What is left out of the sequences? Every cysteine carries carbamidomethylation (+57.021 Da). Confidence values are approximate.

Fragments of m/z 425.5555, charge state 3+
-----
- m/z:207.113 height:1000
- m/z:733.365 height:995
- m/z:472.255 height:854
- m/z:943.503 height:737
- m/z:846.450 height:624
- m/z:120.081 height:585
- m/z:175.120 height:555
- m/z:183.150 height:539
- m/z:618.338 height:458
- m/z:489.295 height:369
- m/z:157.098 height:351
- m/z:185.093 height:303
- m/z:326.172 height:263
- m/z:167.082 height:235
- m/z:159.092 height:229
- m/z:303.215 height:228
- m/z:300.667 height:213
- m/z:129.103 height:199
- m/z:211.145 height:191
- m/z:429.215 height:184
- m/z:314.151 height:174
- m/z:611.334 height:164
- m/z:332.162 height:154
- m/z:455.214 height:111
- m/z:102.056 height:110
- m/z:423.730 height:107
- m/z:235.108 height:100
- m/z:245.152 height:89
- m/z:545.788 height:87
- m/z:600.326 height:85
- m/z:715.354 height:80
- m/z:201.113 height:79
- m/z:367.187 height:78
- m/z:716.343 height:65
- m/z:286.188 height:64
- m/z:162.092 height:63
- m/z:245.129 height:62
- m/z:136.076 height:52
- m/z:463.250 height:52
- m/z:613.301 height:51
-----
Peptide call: PSFPLDEWKR
Confidence: firm, 99%
Modified residues: none
Monoisotopic mass: 1273.6455 Da
Precursor error: -0.7 ppm
Share of listed intensity explained: 94%
Bonds covered: 8 of 9
Source protein: Uncharacterized protein (FUG_LOCUS421355, A0A2H3HCL8)
Neutral mass: 1273.645 Da
Stretches of unproven order: P1-S2
Annotation: 102.056 is imm E; 120.081 is imm F; 157.098 is a2; 159.092 is imm W; 167.082 is b2-H2O; 175.120 is y1; 183.150 is PL-CO internal; 185.093 is b2; 207.113 is SF-CO internal; 211.145 is PL internal; 235.108 is SF internal; 245.129 is FP internal; 245.152 is y3++; 286.188 is y2-NH3; 300.667 is y4-H2O++; 303.215 is y2; 314.151 is b3-H2O; 326.172 is PLD internal; 332.162 is b3; 367.187 is y5++; 423.730 is y6++; 429.215 is b4; 455.214 is PLDE internal; 463.250 is y7-H2O++; 472.255 is y7++; 489.295 is y3; 545.788 is y8++; 600.326 is y4-H2O; 618.338 is y4; 715.354 is y5-H2O; 716.343 is y5-NH3; 733.365 is y5; 846.450 is y6; 943.503 is y7

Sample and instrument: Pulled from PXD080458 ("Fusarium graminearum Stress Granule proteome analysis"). The sample was obtained from Fusarium graminearum. The digesting enzyme was trypsin. Mass spectrometer: Q Exactive.